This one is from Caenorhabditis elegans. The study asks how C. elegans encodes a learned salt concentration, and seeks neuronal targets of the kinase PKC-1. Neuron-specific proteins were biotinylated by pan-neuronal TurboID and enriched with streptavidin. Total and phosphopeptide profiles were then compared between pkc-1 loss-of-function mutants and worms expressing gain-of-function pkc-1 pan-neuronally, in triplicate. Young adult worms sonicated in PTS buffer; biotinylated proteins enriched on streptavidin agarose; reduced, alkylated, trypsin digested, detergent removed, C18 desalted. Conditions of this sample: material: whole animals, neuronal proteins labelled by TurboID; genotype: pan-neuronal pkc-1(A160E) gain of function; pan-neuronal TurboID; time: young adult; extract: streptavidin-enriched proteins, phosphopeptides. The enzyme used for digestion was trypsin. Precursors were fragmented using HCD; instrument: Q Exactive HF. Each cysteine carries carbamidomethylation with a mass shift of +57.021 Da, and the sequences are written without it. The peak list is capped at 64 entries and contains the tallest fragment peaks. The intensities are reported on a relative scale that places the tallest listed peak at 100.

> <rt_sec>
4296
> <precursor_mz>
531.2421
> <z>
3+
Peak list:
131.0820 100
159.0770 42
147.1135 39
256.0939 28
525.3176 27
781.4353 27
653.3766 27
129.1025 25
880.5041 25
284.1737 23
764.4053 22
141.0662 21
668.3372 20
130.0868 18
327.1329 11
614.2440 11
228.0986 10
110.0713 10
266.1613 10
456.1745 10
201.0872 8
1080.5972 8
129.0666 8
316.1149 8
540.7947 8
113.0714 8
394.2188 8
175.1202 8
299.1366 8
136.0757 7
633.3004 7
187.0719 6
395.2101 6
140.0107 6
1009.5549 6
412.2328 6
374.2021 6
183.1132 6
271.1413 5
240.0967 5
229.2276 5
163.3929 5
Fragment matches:
131.0820  a2
159.0770  b2
147.1135  y1
525.3176  y4
781.4353  y6
653.3766  y5
129.1025  y1-H2O
880.5041  y7
284.1737  y2
764.4053  y6-NH3
141.0662  b2-H2O
668.3372  y12-H3PO4++
130.0868  y1-NH3
614.2440  b7-H3PO4
228.0986  b3-H3PO4
110.0713  H immonium
266.1613  y2-H2O
201.0872  AE internal
316.1149  DAE internal
540.7947  y9++
394.2188  y3-H2O
299.1366  b4-H3PO4
187.0719  AD internal
395.2101  y3-NH3
1009.5549  y8
412.2328  y3
Best hit: SAS[Phospho]ADAEVQQLQHK
Confidence in the match: very likely, 95%
Next best: nothing close
PTMs: phosphorylation on S3
Chemical formula: C62H103N20O27P
Monoisotopic mass: 1590.7039 Da
Error: +0.3 ppm
Share of listed intensity explained: 80%
Bonds covered: 10 of 13
From protein: Chromodomain and Helicase Domain protein (chd-7, O61845)
Protein positions: 329-342
Stretches of unproven order: S1-A2, S3-D5